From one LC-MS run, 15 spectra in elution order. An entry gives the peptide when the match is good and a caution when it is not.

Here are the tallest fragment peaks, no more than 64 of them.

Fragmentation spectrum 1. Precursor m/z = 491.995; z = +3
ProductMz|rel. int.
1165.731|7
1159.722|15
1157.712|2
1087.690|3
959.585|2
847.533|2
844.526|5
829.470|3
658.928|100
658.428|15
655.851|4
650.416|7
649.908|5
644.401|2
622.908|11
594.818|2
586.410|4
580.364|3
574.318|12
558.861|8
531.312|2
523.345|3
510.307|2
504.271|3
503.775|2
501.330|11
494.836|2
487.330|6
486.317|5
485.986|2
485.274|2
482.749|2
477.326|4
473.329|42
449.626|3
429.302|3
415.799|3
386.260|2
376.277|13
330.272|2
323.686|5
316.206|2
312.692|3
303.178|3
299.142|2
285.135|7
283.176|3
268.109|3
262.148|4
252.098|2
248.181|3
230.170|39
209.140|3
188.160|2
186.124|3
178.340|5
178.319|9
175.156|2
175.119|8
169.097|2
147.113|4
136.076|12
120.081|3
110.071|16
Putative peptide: K[TMT6plex]AGGTK[TMT6plex]PK[TMT6plex]
How sure: 55%
Other possibilities: [TMT6plex]-KAGGTK[TMT6plex]PK[TMT6plex] (30%)
Localization is not certain.
Assigned peaks (best match):
  473.33 y2
  230.17 intact tag
  376.28 y1
  501.33 b6^2
  558.86 y7^2
  486.32 b3
  523.35 y6^2
  429.30 b2
  415.80 y3^2
  485.99 p-H2O^3
  494.84 y5^2
  330.27 a1
  644.40 b5

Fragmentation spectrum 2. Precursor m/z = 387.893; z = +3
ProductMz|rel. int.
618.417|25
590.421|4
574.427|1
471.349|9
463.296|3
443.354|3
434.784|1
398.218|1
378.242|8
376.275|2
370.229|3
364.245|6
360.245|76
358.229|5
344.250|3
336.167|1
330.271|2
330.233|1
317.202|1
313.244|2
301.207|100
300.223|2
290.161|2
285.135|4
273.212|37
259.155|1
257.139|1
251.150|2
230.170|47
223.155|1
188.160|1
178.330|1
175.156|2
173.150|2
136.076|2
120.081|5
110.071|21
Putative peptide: K[TMT6plex]LFHLGMS
How sure: 45%
Other possibilities: [TMT6plex]-KLFHLGMS (25%)
Localization is not certain.
Assigned peaks (best match):
  230.17 intact tag
  618.42 b3
  110.07 H immonium
  471.35 b2
  378.24 b4^2
  120.08 F immonium
  590.42 a3
  463.30 b6^2
  443.35 a2
  330.27 a1
  434.78 b5^2
  398.22 int. LFH

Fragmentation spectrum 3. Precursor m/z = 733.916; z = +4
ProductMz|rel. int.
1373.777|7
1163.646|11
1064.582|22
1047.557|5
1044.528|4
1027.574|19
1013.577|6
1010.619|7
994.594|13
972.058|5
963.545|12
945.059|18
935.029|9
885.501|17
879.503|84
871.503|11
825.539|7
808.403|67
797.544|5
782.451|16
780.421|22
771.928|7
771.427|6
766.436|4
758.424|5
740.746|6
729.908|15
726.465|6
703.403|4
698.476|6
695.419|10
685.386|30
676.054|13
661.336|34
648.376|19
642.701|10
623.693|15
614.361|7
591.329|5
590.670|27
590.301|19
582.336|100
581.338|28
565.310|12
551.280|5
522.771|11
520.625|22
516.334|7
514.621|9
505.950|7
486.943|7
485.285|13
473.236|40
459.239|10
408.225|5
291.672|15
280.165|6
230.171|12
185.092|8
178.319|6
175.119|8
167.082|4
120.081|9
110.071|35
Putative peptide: [TMT6plex]-SSGEAFHVGK[TMT6plex]TPIVGQPSIPGGPVR
How sure: 99%
Assigned peaks:
  582.34 y6
  879.50 y9
  808.40 b6
  473.24 b7^2
  110.07 H immonium
  661.34 b5
  685.39 b16^3
  590.67 b13^3
  520.63 b11^3
  1064.58 y11
  590.30 b4
  1027.57 b16^2
  945.06 y17^2
  885.50 b13^2
  782.45 y8
  291.67 y6^2
  729.91 b10^2
  623.69 b14^3
  994.59 y18^2
  485.29 y5
  565.31 y6-NH3
  963.55 b15^2
  230.17 intact tag
  522.77 b8^2
  1163.65 y12
  642.70 b15^3
  695.42 y7
  935.03 b14^2
  120.08 F immonium
  185.09 int. PS
  175.12 y1
  1373.78 y14
  486.94 b10^3
  771.93 b11-NH3^2
  516.33 int. GK[TMT6plex]T
  771.43 b11-H2O^2
  1047.56 y11-NH3
  551.28 b9^2
  408.23 int. PGGPV
  1044.53 b8
  167.08 int. PS-H2O

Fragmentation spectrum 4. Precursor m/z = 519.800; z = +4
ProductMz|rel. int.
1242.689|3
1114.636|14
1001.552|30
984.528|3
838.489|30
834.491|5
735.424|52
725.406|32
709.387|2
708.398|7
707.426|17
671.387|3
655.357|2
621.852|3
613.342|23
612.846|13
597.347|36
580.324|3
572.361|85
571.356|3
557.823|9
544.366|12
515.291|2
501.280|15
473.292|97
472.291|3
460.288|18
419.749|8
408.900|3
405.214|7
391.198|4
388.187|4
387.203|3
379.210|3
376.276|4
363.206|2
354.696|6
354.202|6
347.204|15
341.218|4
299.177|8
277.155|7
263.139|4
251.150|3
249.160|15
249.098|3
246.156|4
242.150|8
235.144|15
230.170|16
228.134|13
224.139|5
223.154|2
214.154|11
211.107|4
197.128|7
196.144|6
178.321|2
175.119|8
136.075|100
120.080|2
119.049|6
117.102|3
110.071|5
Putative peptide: K[TMT6plex]DVYVQLYLQHLTAR
How sure: 99%
Assigned peaks:
  136.08 Y immonium
  473.29 b2
  572.36 b3
  735.42 b4
  597.35 y5
  725.41 y6
  1001.55 y8
  838.49 y7
  613.34 y10-NH3^2
  460.29 y4
  707.43 a4
  230.17 intact tag
  235.14 int. VY-CO
  501.28 y8^2
  347.20 y3
  249.16 int. LY-CO
  1114.64 y9
  228.13 int. VQ
  612.85 y10-H2O^2
  544.37 a3
  214.15 int. QL-CO
  557.82 y9^2
  419.75 y7^2
  175.12 y1
  242.15 int. QL
  299.18 y5^2
  277.16 int. LY
  405.21 int. QLY
  354.70 y6-NH3^2
  354.20 y6-H2O^2
  834.49 b5
  110.07 H immonium
  341.22 int. VQL
  246.16 y2
  263.14 int. VY
  391.20 int. YVQ
  671.39 y11^2
  621.85 y10^2
  379.21 int. LQH
  251.15 int. HL
  1242.69 y10
  984.53 y8-NH3
  580.32 y5-NH3
  223.15 int. HL-CO
  363.21 y6^2

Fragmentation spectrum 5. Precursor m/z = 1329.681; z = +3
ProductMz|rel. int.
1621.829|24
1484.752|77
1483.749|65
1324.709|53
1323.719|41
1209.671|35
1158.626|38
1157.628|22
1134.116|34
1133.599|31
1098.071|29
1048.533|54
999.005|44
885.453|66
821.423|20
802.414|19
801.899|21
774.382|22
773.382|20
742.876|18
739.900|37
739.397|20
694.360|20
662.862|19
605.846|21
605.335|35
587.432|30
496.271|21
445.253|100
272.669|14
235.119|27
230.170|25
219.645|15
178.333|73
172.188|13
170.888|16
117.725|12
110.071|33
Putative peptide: [TMT6plex]-K[TMT6plex]C[Carbamidomethyl]FSIDN[Deamidated]PGYEPEVVAVHPGGDTVAIGGVDGNVR via the M+2 peak
How sure: 70%
Other possibilities: [TMT6plex]-K[TMT6plex]C[Carbamidomethyl]FSIDNPGYEPEVVAVHPGGDTVAIGGVDGNVR via the M+3 peak (20%)
The 1 Da shift has two readings: isotope or deamidation.
Assigned peaks (best match):
  445.25 y4
  1484.75 y16 M+1
  1483.75 y16
  1048.53 b14^2
  1324.71 b7
  999.01 b13^2
  1158.63 y12 M+1
  739.90 b9^2
  1209.67 b6
  605.34 b6^2
  110.07 H immonium
  1133.60 b16^2
  587.43 b1
  1098.07 b15^2
  235.12 int. HP
  230.17 intact tag
  774.38 y8 M+1
  1157.63 y12
  801.90 y17-H2O^2
  773.38 y8
  821.42 b10^2
  802.41 y17-NH3^2
  662.86 b7^2

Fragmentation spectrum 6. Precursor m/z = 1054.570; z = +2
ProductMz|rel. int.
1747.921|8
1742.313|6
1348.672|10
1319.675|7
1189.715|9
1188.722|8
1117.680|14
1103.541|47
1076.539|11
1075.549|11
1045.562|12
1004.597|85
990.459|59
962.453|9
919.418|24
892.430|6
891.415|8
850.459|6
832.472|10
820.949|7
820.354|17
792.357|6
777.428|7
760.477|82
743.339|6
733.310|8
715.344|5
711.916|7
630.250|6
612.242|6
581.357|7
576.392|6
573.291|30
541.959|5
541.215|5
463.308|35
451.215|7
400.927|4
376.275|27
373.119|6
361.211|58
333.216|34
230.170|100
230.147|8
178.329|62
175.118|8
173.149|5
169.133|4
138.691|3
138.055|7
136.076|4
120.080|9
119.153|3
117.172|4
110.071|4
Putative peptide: [TMT6plex]-MPDC[Carbamidomethyl]SVALPFPSISK[TMT6plex] via the M+1 peak
How sure: 99%
Assigned peaks:
  230.17 intact tag
  1004.60 y7
  760.48 y5
  990.46 b7
  361.21 b1
  1103.54 b8
  463.31 y2
  333.22 a1
  573.29 b3
  376.28 y1
  919.42 b6
  820.35 b5
  1117.68 y8
  1045.56 p-NH3^2
  1075.55 a8
  1189.72 y9 M+1
  120.08 F immonium
  1188.72 y9
  792.36 a5
  373.12 int. PDC[Carbamidomethyl]
  576.39 y3

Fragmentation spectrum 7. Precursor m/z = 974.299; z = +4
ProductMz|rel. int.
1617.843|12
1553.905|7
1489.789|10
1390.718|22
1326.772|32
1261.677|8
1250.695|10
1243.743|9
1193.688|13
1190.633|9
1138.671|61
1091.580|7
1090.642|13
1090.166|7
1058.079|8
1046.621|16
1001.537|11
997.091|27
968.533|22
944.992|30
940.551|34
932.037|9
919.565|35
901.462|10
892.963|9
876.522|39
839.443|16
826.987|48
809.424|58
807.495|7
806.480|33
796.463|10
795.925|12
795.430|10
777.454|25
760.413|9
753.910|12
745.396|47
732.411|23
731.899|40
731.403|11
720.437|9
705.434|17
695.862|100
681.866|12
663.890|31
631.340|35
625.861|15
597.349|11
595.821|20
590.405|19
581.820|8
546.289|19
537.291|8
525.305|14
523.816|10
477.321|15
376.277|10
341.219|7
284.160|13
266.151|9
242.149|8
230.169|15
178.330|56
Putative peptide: [TMT6plex]-RETWTTSVAEVQPSVLQVVNLPLVERPVC[Carbamidomethyl]K[TMT6plex] via the M+1 peak
How sure: 99%
Assigned peaks:
  695.86 b10^2
  1138.67 y18^2
  809.42 b12^2
  826.99 y12^2
  745.40 b11^2
  876.52 y13^2
  631.34 b9^2
  940.55 y14^2
  1326.77 y9
  663.89 y9^2
  997.09 y15^2
  777.45 y11^2
  1390.72 b10
  595.82 b8^2
  546.29 b7^2
  1046.62 y16^2
  230.17 intact tag
  525.31 int. PSVLQ
  284.16 int. PSV
  1193.69 y19-H2O^2
  1617.84 b12
  376.28 y1
  901.46 b14^2
  1489.79 b11
  720.44 y10^2
  1190.63 b8
  892.96 b14-NH3^2
  932.04 y14-NH3^2
  266.15 int. PSV-H2O
  1261.68 b9
  242.15 int. LQ
  1553.91 y11
  341.22 int. VLQ
  1091.58 b7

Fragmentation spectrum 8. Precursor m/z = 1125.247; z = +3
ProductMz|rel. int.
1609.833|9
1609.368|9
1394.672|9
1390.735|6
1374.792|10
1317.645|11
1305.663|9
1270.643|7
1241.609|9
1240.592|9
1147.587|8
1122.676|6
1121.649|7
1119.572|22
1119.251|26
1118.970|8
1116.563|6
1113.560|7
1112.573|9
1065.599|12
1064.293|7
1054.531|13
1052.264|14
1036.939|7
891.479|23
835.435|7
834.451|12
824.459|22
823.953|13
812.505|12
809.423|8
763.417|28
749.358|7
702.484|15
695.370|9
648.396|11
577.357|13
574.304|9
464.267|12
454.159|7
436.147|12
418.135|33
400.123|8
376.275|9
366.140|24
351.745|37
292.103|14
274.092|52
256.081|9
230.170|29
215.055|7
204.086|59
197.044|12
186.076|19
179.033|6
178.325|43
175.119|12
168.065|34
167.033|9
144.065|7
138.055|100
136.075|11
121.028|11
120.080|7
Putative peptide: [TMT6plex]-SFLADAGYGEQELDANSALMELDK[TMT6plex]GLR via the M+2 peak
How sure: 90%
Assigned peaks:
  351.75 y4^2
  230.17 intact tag
  763.42 b5
  891.48 b7
  824.46 y13^2 M+1
  702.48 y4
  577.36 b3
  1054.53 b8
  823.95 y13^2
  175.12 y1
  834.45 b6
  464.27 b2
  136.08 Y immonium
  648.40 b4
  1374.79 y10
  1240.59 b10
  120.08 F immonium

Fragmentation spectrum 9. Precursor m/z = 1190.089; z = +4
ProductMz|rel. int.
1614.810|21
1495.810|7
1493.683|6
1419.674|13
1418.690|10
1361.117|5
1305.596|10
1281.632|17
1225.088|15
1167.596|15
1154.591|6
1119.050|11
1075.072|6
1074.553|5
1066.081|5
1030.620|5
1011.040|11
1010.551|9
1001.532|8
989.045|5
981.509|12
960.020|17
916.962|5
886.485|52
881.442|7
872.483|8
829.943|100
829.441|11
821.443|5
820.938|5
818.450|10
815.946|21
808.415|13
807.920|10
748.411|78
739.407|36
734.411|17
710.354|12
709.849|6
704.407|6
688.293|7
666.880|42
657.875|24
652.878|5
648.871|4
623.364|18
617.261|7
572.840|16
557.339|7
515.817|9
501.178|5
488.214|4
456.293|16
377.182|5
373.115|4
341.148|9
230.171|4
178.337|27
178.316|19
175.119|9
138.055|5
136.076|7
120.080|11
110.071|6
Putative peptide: [TMT6plex]-K[TMT6plex]GGVTENTSYYIFTQC[Carbamidomethyl]PDGAFEAFPVHNWYNFTPLAR via the M+1 peak
How sure: 99%
Assigned peaks:
  829.94 b11^2
  748.41 b10^2
  886.49 b12^2
  666.88 b9^2
  739.41 b10-H2O^2
  657.88 b9-H2O^2
  1614.81 y13
  623.36 b8^2
  1281.63 y10
  960.02 b13^2
  456.29 y4
  572.84 b7^2
  1167.60 y9
  1225.09 y21^2
  808.42 y13^2 M+1
  1419.67 y24^2
  981.51 y8
  710.35 y11^2 M+1
  1119.05 y19^2
  120.08 F immonium
  807.92 y13^2
  1418.69 y11
  818.45 y7
  175.12 y1
  515.82 b6^2
  1010.55 b14^2
  1001.53 b14-H2O^2
  557.34 y5
  136.08 Y immonium
  1495.81 b10
  881.44 y14^2
  704.41 y6
  110.07 H immonium
  1154.59 b16^2
  709.85 y11^2
  821.44 b11-H2O^2 M+1
  1030.62 b6
  377.18 int. FTQ
  501.18 int. QC[Carbamidomethyl]PD
  916.96 y15^2
  820.94 b11-H2O^2
  488.21 int. PDGAF
  230.17 intact tag
  373.12 int. C[Carbamidomethyl]PD

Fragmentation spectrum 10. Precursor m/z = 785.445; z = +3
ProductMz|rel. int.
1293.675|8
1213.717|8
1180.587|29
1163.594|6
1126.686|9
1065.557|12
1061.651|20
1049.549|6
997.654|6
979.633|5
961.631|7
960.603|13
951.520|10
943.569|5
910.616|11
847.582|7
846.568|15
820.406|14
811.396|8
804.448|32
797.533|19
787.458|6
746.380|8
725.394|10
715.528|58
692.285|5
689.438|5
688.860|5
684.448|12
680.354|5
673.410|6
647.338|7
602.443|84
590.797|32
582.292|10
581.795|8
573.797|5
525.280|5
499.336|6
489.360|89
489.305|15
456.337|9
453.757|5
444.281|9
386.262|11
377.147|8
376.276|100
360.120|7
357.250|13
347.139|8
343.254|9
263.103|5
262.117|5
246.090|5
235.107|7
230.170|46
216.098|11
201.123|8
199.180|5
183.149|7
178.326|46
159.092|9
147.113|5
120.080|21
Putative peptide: MK[TMT6plex]LSDFNDITNMLLLK[TMT6plex]
How sure: 99%
Assigned peaks:
  376.28 y1
  489.36 y2
  602.44 y3
  715.53 y4
  230.17 intact tag
  804.45 b5
  590.80 b8^2
  1180.59 b8
  120.08 F immonium
  1061.65 y7
  489.31 b2
  846.57 y5
  820.41 b12^2
  960.60 y6
  1065.56 b7
  216.10 int. TN
  951.52 b6
  582.29 b8-H2O^2 M+1
  377.15 int. DFN
  581.80 b8-H2O^2
  1293.68 b9
  347.14 int. TNM
  811.40 b12-H2O^2
  201.12 int. LS
  235.11 int. DF-CO
  647.34 b9^2
  673.41 int. K[TMT6plex]LSD
  263.10 int. DF
  246.09 int. NM
  262.12 int. FN
  688.86 b10-H2O^2

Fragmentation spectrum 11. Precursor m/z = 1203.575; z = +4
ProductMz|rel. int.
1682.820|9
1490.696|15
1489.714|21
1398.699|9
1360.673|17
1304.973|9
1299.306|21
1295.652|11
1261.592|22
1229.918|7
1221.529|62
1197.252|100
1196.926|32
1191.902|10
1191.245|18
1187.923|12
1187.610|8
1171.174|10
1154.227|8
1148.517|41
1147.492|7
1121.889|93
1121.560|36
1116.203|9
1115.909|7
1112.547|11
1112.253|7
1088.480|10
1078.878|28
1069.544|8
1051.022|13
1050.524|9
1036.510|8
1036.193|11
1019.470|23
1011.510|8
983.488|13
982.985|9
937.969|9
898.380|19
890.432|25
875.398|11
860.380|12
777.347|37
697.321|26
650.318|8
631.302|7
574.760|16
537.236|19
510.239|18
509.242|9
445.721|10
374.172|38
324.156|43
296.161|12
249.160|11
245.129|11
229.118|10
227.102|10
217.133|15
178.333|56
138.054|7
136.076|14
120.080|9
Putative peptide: [TMT6plex]-DTSEDIEELVEPVAAHGPK[TMT6plex]IEEEEQEPEPPEPFEYIDD via the M+2 peak
How sure: 90%
Assigned peaks:
  1197.25 b28^3 M+1
  1121.89 b26^3 M+1
  1221.53 y10
  324.16 int. PEP
  1148.52 b8
  374.17 int. EPF
  777.35 b5
  1121.56 b26^3
  1196.93 b28^3
  697.32 int. PPEPFE
  890.43 b6
  1019.47 b7
  1261.59 b9
  1489.71 b11
  537.24 int. PFEY
  898.38 y7
  1360.67 b10
  136.08 Y immonium
  1051.02 b18-H2O^2
  983.49 b16^2 M+1
  120.08 F immonium
  982.99 b16^2
  650.32 int. PFEYI
  1011.51 b17^2

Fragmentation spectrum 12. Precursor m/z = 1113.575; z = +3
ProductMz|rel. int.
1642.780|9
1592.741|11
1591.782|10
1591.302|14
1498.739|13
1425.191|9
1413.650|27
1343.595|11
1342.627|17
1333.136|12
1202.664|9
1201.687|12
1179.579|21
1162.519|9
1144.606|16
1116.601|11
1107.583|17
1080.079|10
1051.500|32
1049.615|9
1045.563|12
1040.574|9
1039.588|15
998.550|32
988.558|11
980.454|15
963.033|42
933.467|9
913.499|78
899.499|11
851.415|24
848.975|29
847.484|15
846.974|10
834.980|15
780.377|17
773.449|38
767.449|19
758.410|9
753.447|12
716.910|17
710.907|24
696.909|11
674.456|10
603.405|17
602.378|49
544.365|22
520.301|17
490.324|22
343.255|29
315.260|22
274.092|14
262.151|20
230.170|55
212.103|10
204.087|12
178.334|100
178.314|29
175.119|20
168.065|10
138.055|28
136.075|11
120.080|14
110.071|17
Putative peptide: [TMT6plex]-IFLAGK[TMT6plex]DGC[Carbamidomethyl]LYEVAYQAEAGWFSQR via the M+1 peak
How sure: 99%
Assigned peaks:
  913.50 b12^2
  230.17 intact tag
  602.38 b7^2
  963.03 b13^2
  1051.50 y9
  998.55 b14^2
  848.98 b11^2
  343.26 b1
  1413.65 y12
  851.42 y7
  710.91 b9^2
  490.32 b2
  315.26 a1
  175.12 y1
  767.45 b10^2
  1107.58 p-NH3^3
  603.41 b3
  780.38 y6
  1342.63 y11
  980.45 y8
  120.08 F immonium
  136.08 Y immonium
  1080.08 b15^2
  674.46 b4
  1162.52 y10-NH3

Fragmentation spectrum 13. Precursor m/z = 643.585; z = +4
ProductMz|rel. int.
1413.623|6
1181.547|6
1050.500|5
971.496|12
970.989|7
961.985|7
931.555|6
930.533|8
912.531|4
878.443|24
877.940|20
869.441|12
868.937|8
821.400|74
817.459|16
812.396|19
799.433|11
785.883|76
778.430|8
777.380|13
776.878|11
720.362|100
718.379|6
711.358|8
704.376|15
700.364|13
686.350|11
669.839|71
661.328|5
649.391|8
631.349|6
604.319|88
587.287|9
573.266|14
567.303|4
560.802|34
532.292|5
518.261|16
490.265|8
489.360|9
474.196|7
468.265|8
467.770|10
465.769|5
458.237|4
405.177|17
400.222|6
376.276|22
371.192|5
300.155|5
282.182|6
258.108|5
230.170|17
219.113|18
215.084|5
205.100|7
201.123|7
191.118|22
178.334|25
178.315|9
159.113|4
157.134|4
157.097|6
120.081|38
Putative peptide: FAADIISVLAMTMSGEREC[Carbamidomethyl]LK[TMT6plex]
How sure: 99%
Assigned peaks:
  720.36 y10^2
  604.32 y8^2
  785.88 y11^2
  821.40 y12^2
  669.84 y9^2
  120.08 F immonium
  560.80 y7^2
  878.44 y13^2 M+1
  191.12 a2
  376.28 y1
  877.94 y13^2
  812.40 y12-H2O^2
  219.11 b2
  230.17 intact tag
  405.18 b4
  518.26 b5
  777.38 y11-H2O^2 M+1
  700.36 b7-H2O
  869.44 y13-H2O^2 M+1
  971.50 y15^2 M+1
  799.43 b8-H2O
  776.88 y11-H2O^2
  467.77 y5^2
  489.36 y2
  649.39 y3
  868.94 y13-H2O^2
  778.43 y4
  711.36 y10-H2O^2
  930.53 b9
  490.27 a5
  970.99 y15^2
  201.12 int. IS
  718.38 b7
  631.35 b6
  300.16 int. ADI
  258.11 int. AAD
  371.19 int. AADI
  532.29 y6^2
  661.33 y9-NH3^2

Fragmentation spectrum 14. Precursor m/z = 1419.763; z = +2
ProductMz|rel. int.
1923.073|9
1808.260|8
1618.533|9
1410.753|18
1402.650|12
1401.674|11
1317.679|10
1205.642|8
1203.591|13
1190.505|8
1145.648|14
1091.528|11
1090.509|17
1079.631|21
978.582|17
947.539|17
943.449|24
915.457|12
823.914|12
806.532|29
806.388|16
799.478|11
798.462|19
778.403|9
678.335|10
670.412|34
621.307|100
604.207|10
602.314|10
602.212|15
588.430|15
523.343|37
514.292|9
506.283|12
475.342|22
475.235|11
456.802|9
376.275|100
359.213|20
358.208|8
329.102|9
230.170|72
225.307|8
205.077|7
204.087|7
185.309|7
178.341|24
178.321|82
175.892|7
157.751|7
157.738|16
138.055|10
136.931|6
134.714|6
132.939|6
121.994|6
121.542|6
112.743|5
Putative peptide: [TMT6plex]-EFN[Deamidated]GQHFILEEAITGDFALVK[TMT6plex] via the M+1 peak
How sure: 90%
Assigned peaks:
  376.28 y1
  621.31 b3
  230.17 intact tag
  806.53 y5
  943.45 b6
  475.34 y2
  1079.63 y8
  359.21 b1
  1410.75 p-NH3^2
  1090.51 b7
  978.58 y7
  806.39 b5
  588.43 y3
  1203.59 b8
  915.46 a6
  506.28 b2
  678.34 b4

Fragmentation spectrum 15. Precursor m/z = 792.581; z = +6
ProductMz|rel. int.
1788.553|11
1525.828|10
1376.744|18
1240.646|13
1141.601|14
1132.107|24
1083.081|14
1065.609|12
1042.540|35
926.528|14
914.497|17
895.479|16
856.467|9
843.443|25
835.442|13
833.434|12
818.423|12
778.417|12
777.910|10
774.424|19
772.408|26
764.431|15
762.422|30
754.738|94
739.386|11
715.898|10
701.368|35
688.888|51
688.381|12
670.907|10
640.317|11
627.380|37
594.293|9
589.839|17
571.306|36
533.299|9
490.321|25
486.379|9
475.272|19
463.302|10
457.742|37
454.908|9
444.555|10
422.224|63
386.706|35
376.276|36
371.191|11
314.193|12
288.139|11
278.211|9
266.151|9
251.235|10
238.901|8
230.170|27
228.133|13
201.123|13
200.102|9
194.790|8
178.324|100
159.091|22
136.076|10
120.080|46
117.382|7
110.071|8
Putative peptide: [TMT6plex]-GSTPEAAAQVVQWVSFADSDIVPPASTWVFPTLGIMHHNK[TMT6plex] via the M+1 peak
How sure: 90%
Assigned peaks:
  754.74 y18^3
  688.89 y10^2
  120.08 F immonium
  627.38 y3
  376.28 y1
  1042.54 b9
  701.37 b5
  762.42 y11^2
  230.17 intact tag
  772.41 b6
  490.32 y2
  843.44 b7
  159.09 W immonium
  475.27 b3
  589.84 y8^2
  895.48 y5
  764.43 y4
  1083.08 y17^2
  1141.60 b10
  228.13 int. QV
  314.19 y3^2
  200.10 int. AQ
  266.15 int. PPA
  533.30 y7^2
  110.07 H immonium

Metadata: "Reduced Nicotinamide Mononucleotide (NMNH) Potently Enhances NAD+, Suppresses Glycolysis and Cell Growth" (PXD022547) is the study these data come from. Material from Homo sapiens was analysed. Proteins extracted in 8 M urea, reduced, alkylated, trypsin digested 14 h, TMT sixplex labelled, pooled, desalted, HPLC fractionated; nano-LC-MS/MS on Orbitrap Fusion Lumos in data-dependent acquisition. Experimental condition: material: cultured cells. Protein digestion was performed with trypsin. Run on Orbitrap Fusion Lumos, fragmented with HCD.